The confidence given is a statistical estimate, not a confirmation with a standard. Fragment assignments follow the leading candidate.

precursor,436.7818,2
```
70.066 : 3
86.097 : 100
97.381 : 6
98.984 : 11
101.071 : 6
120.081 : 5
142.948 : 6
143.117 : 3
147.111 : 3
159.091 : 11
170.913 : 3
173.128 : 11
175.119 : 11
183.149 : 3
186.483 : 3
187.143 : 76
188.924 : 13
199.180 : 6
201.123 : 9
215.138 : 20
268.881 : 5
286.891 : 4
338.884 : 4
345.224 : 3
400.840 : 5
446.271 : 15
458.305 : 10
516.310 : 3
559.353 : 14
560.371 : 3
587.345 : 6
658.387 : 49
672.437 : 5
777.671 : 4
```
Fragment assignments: imm L/I (86.097) | y4 (446.271) | y5 (559.353) | y1 (175.119) | a2 (173.128) | b2 (201.123) | y6 (672.437) | y3 (345.224)
Candidate sequences: {"ISIITLGR": 0.99}
Mods: none
Calculated monoisotopic mass: 871.5491 Da
Precursor mass error: -0.1 ppm
Backbone bonds with an ion: 5 of 7
Source protein: Serine/threonine-protein kinase TOR2 (TOR2, P32600)
Protein positions: 1102-1109
Protein's organism: Saccharomyces cerevisiae
Observed mass: 871.549 Da
Residues whose order the peaks leave open: I1-S2, L6-G7

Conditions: Organism: Saccharomyces cerevisiae. Sample conditions: strain: BY4741; material: cells; genotype: NAT3-protein A tagged; treatment: bait Nat3p (NatB); extract: IgG affinity purification of translating ribosomes (sel-TRAP). The protein sample was treated with trypsin for digestion. Instrument = Q Exactive; fragmentation = HCD.